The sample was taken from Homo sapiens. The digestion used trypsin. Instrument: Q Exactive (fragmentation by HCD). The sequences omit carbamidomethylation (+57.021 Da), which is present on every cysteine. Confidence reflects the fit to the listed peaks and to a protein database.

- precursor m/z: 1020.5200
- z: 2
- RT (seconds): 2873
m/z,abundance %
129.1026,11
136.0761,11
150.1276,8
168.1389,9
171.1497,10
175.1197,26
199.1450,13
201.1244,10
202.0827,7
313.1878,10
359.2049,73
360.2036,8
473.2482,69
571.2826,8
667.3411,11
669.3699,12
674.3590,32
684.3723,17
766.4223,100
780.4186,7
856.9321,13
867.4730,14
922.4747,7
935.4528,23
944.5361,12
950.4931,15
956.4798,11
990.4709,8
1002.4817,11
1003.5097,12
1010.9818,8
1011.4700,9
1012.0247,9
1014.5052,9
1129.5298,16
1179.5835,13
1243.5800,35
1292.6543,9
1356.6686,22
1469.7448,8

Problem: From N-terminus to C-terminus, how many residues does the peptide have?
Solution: Peptide length = 19 residues.

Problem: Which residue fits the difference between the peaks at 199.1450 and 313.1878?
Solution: Peak-to-peak difference 114.0428; matches asparagine (N), residue mass 114.0429.

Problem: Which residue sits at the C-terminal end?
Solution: The residue is arginine (R).

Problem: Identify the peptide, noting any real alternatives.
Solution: VVNSGNLLNDM(ox)TPPVNPSR
Chance of being right: 0.99

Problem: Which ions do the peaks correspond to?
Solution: 171.1497 -> a2, 175.1197 -> y1, 199.1450 -> b2, 202.0827 -> internal NS, 313.1878 -> b3, 359.2049 -> y3, 473.2482 -> y4, 571.2826 -> b6, 667.3411 -> b7-NH3, 669.3699 -> y6, 684.3723 -> b7, 766.4223 -> y7, 867.4730 -> y8, 1014.5052 -> y9, 1129.5298 -> y10, 1179.5835 -> y11-CH4SO, 1243.5800 -> y11, 1356.6686 -> y12, 1469.7448 -> y13

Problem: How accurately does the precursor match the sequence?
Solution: Against the calculated m/z of 1020.5126, the error is +7.3 ppm.